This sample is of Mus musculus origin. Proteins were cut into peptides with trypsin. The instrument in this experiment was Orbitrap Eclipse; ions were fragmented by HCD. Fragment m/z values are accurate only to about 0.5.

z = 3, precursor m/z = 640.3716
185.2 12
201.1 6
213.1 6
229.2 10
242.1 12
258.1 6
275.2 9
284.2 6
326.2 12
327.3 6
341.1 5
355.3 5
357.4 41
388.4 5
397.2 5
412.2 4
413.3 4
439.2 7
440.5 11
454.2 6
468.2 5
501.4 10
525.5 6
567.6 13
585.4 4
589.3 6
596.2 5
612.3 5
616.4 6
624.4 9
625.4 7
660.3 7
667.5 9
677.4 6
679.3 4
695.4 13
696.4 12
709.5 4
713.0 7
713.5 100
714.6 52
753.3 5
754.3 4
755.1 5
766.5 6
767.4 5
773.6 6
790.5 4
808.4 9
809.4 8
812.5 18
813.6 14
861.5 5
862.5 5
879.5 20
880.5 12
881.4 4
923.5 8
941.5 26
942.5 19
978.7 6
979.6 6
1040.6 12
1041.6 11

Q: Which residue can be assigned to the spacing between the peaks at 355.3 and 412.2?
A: Observed difference: 56.9. Matching residue: glycine (G). Residue mass: 57.0.

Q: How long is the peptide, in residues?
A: 18 residues long.

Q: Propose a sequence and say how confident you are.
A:
#1 ALGLGPWLAVEVPDLIQK: confident, 99%

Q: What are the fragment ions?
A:
y2 275.2
y3 388.4
y4 501.4
y5 616.4
y6 713.5
y6^2 357.4
y7 812.5
y8 941.5
y9 1040.6
b2 185.2
b3 242.1
b4 355.3
b5 412.2
b7 695.4
b8 808.4
b9 879.5
b9^2 440.5
b10 978.7
b15^2 766.5
b7-18 677.4
b8-18 790.5
a7 667.5
y6 M+1 714.6
b9 M+1 880.5
y8 M+1 942.5